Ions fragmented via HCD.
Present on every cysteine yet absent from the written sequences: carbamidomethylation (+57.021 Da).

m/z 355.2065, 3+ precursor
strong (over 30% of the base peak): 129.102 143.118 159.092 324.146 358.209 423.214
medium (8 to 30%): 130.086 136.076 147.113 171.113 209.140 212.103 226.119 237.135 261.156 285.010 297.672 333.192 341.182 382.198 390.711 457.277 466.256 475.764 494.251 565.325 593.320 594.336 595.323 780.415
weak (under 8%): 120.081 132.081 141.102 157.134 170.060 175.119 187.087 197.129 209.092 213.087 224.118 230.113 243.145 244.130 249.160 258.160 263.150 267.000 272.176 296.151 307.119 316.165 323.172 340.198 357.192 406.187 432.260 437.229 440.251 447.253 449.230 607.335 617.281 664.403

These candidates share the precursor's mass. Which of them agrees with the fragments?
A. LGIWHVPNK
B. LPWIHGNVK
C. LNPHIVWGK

The answer is A.

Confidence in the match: 99%
What each peak is: 129.102: y1-H2O+ | 130.086: y1-NH3+ | 143.118: a2+ | 147.113: y1+ | 159.092: imm W | 171.113: b2+ | 197.129: internal VP | 209.140: internal HV-CO | 212.103: internal PN | 237.135: internal HV | 243.145: y2-H2O+ | 244.130: y2-NH3+ | 261.156: y2+ | 296.151: internal WH-CO | 297.672: y5++ | 324.146: internal WH | 340.198: y3-H2O+ | 341.182: y3-NH3+ | 357.192: internal GIW | 358.209: y3+ | 382.198: y6-NH3++ | 390.711: y6++ | 423.214: internal WHV | 437.229: internal IWH | 440.251: y4-NH3+ | 447.253: y7++ | 457.277: y4+ | 475.764: y8++ | 494.251: internal GIWH | 594.336: y5+ | 607.335: b5+ | 780.415: y6+